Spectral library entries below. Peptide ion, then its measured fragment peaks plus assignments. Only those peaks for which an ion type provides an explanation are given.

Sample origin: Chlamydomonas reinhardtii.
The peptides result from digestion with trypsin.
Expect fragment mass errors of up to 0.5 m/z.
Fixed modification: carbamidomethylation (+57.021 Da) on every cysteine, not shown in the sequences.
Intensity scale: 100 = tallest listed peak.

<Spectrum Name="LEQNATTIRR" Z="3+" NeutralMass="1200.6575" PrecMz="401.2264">
<ms2>
  <ion mz="215.14" intensity="13" ion="a2"/>
  <ion mz="243.09" intensity="13" ion="b2"/>
  <ion mz="395.18" intensity="4" ion="parent-H2O^3"/>
  <ion mz="416.39" intensity="10" ion="y7^2"/>
  <ion mz="471.53" intensity="8" ion="y8-H2O^2"/>
  <ion mz="480.38" intensity="100" ion="y8^2"/>
  <ion mz="535.87" intensity="5" ion="y9-H2O^2"/>
  <ion mz="544.93" intensity="30" ion="y9^2"/>
</ms2>
</Spectrum>
Estimated probability: 0.99

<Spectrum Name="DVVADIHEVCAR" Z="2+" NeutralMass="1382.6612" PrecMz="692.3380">
<ms2>
  <ion mz="215.12" intensity="8" ion="b2"/>
  <ion mz="286.16" intensity="12" ion="a3"/>
  <ion mz="314.15" intensity="16" ion="b3"/>
  <ion mz="385.25" intensity="6" ion="b4"/>
  <ion mz="406.13" intensity="21" ion="y3"/>
  <ion mz="442.86" intensity="31" ion="y7^2"/>
  <ion mz="482.13" intensity="5" ion="b5-H2O"/>
  <ion mz="500.26" intensity="45" ion="b5"/>
  <ion mz="505.23" intensity="29" ion="y4"/>
  <ion mz="506.40" intensity="10" ion="y4 isotope"/>
  <ion mz="535.88" intensity="57" ion="y9^2"/>
  <ion mz="585.46" intensity="90" ion="y10^2"/>
  <ion mz="613.28" intensity="12" ion="b6"/>
  <ion mz="614.18" intensity="6" ion="b6 isotope"/>
  <ion mz="634.44" intensity="70" ion="y5"/>
  <ion mz="635.38" intensity="27" ion="y5 isotope"/>
  <ion mz="683.09" intensity="61" ion="parent-H2O^2"/>
  <ion mz="750.36" intensity="17" ion="b7"/>
  <ion mz="771.29" intensity="100" ion="y6"/>
  <ion mz="772.32" intensity="31" ion="y6 isotope"/>
  <ion mz="879.45" intensity="14" ion="b8"/>
  <ion mz="880.31" intensity="6" ion="b8 isotope"/>
  <ion mz="978.46" intensity="17" ion="b9"/>
  <ion mz="979.48" intensity="6" ion="b9 isotope"/>
  <ion mz="999.43" intensity="34" ion="y8"/>
  <ion mz="1000.36" intensity="14" ion="y8 isotope"/>
  <ion mz="1070.49" intensity="34" ion="y9"/>
  <ion mz="1071.50" intensity="18" ion="y9 isotope"/>
  <ion mz="1169.55" intensity="10" ion="y10"/>
  <ion mz="1170.65" intensity="6" ion="y10 isotope"/>
  <ion mz="1209.55" intensity="6" ion="b11"/>
</ms2>
</Spectrum>
Estimated probability: 0.99

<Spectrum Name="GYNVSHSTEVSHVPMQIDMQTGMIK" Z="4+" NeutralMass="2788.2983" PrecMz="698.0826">
<ms2>
  <ion mz="448.33" intensity="8" ion="y4"/>
  <ion mz="499.17" intensity="10" ion="b14^3"/>
  <ion mz="518.94" intensity="8" ion="y9^2"/>
  <ion mz="549.34" intensity="15" ion="y5"/>
  <ion mz="585.64" intensity="42" ion="b16^3"/>
  <ion mz="650.12" intensity="6" ion="b12^2"/>
  <ion mz="661.57" intensity="17" ion="b18^3"/>
  <ion mz="677.42" intensity="18" ion="y6"/>
  <ion mz="678.39" intensity="9" ion="y6 isotope"/>
  <ion mz="808.49" intensity="17" ion="y7"/>
  <ion mz="809.47" intensity="9" ion="y7 isotope"/>
  <ion mz="813.64" intensity="29" ion="b15^2"/>
  <ion mz="844.42" intensity="13" ion="b23^3"/>
  <ion mz="877.61" intensity="100" ion="b16^2"/>
  <ion mz="923.51" intensity="29" ion="y8"/>
  <ion mz="924.44" intensity="15" ion="y8 isotope"/>
  <ion mz="934.23" intensity="17" ion="b17^2"/>
  <ion mz="991.77" intensity="32" ion="b18^2"/>
  <ion mz="1036.62" intensity="11" ion="y9"/>
  <ion mz="1037.65" intensity="6" ion="y9 isotope"/>
</ms2>
</Spectrum>
Estimated probability: 0.99